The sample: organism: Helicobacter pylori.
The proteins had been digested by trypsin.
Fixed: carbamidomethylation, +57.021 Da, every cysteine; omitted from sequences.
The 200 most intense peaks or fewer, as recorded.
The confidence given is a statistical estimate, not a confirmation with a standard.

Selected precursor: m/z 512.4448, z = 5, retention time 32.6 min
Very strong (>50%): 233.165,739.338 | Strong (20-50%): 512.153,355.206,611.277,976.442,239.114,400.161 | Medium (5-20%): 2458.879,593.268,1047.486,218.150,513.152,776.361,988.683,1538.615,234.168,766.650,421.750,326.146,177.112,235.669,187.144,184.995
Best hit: THSLDGAGLFLFDHAAEEYEHAK
Estimated confidence: good, 90%
PTMs: none | Chemical formula: C115H164N30O37 | Error: +0.1 ppm | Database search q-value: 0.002 | Precursor neutral mass: 2557.188 Da
Identified fragments:
- y2, 218.15
- b2, 239.11
- b3, 326.15
- y3, 355.21
- internal-FDH, 400.16
- b6-18, 593.27
- b6, 611.28
- b8, 739.34
- y6, 776.36
- y8, 976.44
- y9, 1047.49